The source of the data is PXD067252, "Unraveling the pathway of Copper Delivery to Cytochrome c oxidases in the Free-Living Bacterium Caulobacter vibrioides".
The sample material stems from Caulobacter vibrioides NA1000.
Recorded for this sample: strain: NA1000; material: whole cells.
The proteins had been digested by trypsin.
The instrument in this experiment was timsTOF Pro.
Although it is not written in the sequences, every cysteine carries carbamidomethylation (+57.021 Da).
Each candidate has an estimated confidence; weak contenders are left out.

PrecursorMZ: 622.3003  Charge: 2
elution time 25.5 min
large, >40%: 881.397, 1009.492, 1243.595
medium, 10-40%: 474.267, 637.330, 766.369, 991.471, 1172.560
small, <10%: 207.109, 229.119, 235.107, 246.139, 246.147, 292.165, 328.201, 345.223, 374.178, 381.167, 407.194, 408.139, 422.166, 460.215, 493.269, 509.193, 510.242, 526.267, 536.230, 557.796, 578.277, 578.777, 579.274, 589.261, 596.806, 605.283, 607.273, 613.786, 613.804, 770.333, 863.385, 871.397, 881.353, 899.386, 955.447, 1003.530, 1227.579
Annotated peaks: 1243.595 = precursor; 1009.492 = y8; 881.397 = y7; 1172.560 = y9; 766.369 = y6; 637.330 = y5; 474.267 = y4; 607.273 = b5; 292.165 = int. YK; 345.223 = y3; 863.385 = y7-H2O; 589.261 = b5-H2O; 579.274 = a5; 229.119 = int. EV; 770.333 = b6; 613.786 = precursor-NH3++; 460.215 = b4-H2O; 407.194 = int. YKD; 536.230 = int. YKDE; 408.139 = int. DEY; 235.107 = b2; 328.201 = y3-NH3
Top candidate: AYKDEYEVAR
Estimated probability: 0.99
Alternatives: none in contention
Modifications: none | Elemental formula: C55H82N14O19 | Intensity explained: 88% | Backbone bonds with an ion: 7 of 9 | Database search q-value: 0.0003 | Neutral mass: 1242.586 Da | Termini: one end was not made by the enzyme | Order taken from the database: V8-R10